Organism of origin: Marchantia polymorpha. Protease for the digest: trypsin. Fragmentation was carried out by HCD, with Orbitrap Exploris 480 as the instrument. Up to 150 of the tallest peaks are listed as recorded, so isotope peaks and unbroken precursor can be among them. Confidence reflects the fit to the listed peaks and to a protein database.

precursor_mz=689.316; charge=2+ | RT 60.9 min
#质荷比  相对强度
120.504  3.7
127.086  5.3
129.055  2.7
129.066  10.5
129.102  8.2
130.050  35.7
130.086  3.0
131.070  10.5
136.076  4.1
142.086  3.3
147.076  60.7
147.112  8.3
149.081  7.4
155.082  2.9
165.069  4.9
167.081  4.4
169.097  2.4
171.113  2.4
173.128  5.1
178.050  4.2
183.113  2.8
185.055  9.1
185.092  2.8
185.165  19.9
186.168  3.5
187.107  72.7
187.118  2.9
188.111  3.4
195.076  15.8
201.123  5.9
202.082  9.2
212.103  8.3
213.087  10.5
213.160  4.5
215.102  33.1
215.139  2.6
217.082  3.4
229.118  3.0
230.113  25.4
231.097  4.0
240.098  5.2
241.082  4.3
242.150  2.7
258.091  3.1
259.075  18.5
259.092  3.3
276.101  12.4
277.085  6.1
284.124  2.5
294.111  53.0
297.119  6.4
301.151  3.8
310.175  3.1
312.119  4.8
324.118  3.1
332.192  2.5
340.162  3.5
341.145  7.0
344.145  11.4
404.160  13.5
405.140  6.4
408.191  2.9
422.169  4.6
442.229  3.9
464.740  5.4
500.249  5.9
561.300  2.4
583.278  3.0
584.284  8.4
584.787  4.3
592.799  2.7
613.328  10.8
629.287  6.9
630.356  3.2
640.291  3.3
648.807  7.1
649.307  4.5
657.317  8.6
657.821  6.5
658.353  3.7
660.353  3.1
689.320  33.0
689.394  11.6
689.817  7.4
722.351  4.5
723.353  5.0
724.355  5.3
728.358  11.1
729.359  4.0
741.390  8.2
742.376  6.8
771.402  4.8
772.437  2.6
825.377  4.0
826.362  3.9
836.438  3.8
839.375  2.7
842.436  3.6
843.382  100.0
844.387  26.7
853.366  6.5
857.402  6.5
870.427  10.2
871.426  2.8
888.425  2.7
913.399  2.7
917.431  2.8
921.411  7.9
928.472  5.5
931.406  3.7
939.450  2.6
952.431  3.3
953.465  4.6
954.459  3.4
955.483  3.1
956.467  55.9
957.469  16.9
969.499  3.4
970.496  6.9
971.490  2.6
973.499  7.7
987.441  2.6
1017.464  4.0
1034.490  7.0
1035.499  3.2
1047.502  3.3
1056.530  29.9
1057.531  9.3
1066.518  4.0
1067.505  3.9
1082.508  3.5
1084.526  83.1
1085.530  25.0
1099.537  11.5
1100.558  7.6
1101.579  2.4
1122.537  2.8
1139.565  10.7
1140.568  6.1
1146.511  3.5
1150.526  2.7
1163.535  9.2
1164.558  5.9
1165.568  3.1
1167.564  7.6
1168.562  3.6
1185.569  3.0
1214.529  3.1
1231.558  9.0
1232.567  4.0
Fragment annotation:
129.066 → y1-H2O
130.050 → y1-NH3
147.076 → y1
187.107 → a2
188.111 → a2 13C
201.123 → int. VE-CO
215.102 → b2
229.118 → int. VE
230.113 → y2-CH4SO
242.150 → int. IQ
276.101 → y2-H2O
277.085 → y2-NH3
294.111 → y2
344.145 → b3
404.160 → y3-H2O
405.140 → y3-NH3
422.169 → y3
500.249 → int. IRDD
613.328 → b5
657.317 → parent-CH4SO++
657.821 → parent-CH4SO++ 13C
689.320 → parent++
689.817 → parent++ 13C
728.358 → b6
729.359 → b6 13C
825.377 → b7-H2O
826.362 → b7-NH3
843.382 → b7
844.387 → b7 13C
921.411 → y7
928.472 → a8
956.467 → b8
957.469 → b8 13C
970.496 → y8-CH4SO
1017.464 → y8-NH3
1034.490 → y8
1035.499 → y8 13C
1056.530 → a9
1057.531 → a9 13C
1066.518 → b9-H2O
1067.505 → b9-NH3
1084.526 → b9
1085.530 → b9 13C
1099.537 → y9-CH4SO
1146.511 → y9-NH3
1163.535 → y9
1167.564 → b10-CH4SO
1168.562 → b10-CH4SO 13C
1214.529 → b10-NH3
1231.558 → b10
1232.567 → b10 13C
Match: DVEIRDDIQM[Oxidation]Q
Chance of being right: 0.99
PTMs: oxidation on M10
Intensity explained: 64%
Bond coverage: 9 of 10
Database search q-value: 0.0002
Precursor neutral mass: 1376.617 Da
Order not fixed by the main ion series: D1-V2